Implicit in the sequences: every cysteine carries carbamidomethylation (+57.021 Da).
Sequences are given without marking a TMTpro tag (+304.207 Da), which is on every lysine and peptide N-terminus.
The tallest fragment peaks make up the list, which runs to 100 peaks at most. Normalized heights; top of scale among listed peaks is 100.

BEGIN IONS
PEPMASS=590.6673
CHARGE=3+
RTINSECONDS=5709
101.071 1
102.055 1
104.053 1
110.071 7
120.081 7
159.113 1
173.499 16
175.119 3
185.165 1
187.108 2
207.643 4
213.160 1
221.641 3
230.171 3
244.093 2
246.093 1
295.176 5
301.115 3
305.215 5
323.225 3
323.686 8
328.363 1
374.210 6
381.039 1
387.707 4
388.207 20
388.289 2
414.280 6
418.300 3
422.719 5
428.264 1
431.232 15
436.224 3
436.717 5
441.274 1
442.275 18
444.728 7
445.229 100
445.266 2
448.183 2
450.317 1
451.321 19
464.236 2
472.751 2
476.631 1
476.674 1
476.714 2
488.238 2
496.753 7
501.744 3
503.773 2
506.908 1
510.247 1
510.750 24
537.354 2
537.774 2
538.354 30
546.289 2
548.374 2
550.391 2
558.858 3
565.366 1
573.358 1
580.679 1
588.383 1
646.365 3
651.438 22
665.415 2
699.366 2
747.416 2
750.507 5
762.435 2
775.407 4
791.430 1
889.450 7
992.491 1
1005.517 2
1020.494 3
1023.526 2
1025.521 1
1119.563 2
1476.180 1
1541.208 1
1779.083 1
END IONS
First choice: HFGENMVISK - 99%
Modifications: only the fixed ones; Molecular formula: C67[13C]14H130N16[15N]4O21S; Calculated mass: 1768.9791 Da; Precursor mass error: +0.5 ppm; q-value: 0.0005; Protein match: Myb-binding protein 1A (Mybbp1a, Q7TPV4); Location: 330-339; Species: Mus musculus; Neutral mass: 1768.980 Da
Identified fragments:
- y(1), 451.32
- y(2), 538.35
- y(3), 651.44
- y(4), 750.51
- y(5)^2, 441.27
- b(1), 442.28
- b(1)^2, 221.64
- b(2)^2, 295.18
- b(3), 646.37
- b(3)^2, 323.69
- b(4), 775.41
- b(4)^2, 388.21
- b(5), 889.45
- b(5)^2, 445.23
- b(6), 1020.49
- b(6)^2, 510.75
- b(7), 1119.56
- b(5)-H2O^2, 436.22
- b(5)-NH3^2, 436.72
- b(6)-H2O^2, 501.74
- a(1), 414.28
- a(4), 747.42
- a(6), 992.49
- int(VI-CO), 185.17
- int(VI), 213.16
- int(EN), 244.09
- int(NM), 246.09
- int(GEN), 301.12
- int(MVIS), 431.23
- int(FGEN), 448.18
- imm E, 102.06
- imm M, 104.05
- imm H, 110.07
- imm F, 120.08
- whole tag, 305.22

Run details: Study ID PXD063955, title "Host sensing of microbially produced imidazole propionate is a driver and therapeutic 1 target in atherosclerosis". Sample species: Mus musculus. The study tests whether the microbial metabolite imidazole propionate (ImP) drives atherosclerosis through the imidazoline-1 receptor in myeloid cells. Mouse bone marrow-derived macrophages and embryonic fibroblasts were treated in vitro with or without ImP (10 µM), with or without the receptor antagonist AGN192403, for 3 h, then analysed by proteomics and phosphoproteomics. Protease: trypsin. Run on Orbitrap Fusion, fragmented with HCD.